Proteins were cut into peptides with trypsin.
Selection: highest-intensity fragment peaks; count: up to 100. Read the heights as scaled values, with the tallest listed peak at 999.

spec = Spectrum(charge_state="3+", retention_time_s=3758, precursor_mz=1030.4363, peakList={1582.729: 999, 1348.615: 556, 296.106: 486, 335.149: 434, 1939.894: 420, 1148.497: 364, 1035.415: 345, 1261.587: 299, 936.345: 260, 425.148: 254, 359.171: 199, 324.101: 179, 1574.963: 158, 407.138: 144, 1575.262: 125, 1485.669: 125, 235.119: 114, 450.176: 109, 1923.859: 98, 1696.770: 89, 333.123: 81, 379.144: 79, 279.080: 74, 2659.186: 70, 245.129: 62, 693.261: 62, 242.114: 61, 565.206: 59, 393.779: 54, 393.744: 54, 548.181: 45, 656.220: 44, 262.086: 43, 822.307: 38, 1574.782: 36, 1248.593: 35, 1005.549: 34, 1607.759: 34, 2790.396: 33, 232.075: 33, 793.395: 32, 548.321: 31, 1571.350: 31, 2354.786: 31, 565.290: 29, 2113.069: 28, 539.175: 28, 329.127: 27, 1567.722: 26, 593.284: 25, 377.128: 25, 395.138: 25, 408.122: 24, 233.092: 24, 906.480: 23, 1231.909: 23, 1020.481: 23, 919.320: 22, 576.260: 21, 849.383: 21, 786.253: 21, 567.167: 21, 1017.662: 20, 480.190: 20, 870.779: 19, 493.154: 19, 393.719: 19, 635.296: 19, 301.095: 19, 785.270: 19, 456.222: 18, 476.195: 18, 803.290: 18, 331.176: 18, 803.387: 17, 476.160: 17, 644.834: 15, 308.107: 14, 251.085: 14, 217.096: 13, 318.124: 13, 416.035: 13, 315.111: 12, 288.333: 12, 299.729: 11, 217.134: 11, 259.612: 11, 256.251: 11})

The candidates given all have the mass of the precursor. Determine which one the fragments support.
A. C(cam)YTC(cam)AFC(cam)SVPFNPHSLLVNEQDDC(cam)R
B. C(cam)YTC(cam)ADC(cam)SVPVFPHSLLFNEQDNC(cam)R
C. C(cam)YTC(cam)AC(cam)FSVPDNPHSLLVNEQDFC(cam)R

Option A, C(cam)YTC(cam)AFC(cam)SVPFNPHSLLVNEQDDC(cam)R. Count the b and y ions that match: 18 for A, 4 for B and 5 for C.

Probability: 99%
Explained peaks:
int PF-CO: 217.134
int C(cam)A: 232.075
int PH: 235.119
int PF: 245.129
int TC(cam): 262.086
a2: 296.106
int FC(cam): 308.107
int TC(cam)A-H2O: 315.111
y2-NH3: 318.124
b2: 324.101
int TC(cam)A: 333.123
y2: 335.149
int PFN: 359.171
int FC(cam)S-H2O: 377.128
int C(cam)AF: 379.144
int FC(cam)S: 395.138
b3-H2O: 407.138
b3: 425.148
y3: 450.176
int PFNP: 456.222
int TC(cam)AF: 480.190
int C(cam)AFC(cam): 539.175
y4-NH3: 548.181
int PHSLL: 548.321
y4: 565.206
b4-H2O: 567.167
int PFNPH: 593.284
b5: 656.220
y5: 693.261
b6-H2O: 785.270
b6: 803.290
y6: 822.307
y7-NH3: 919.320
y7: 936.345
y17²⁺: 1020.481
y8: 1035.415
y9: 1148.497
y10: 1261.587
y11: 1348.615
y12: 1485.669
y13: 1582.729
y14: 1696.770
y16-NH3: 1923.859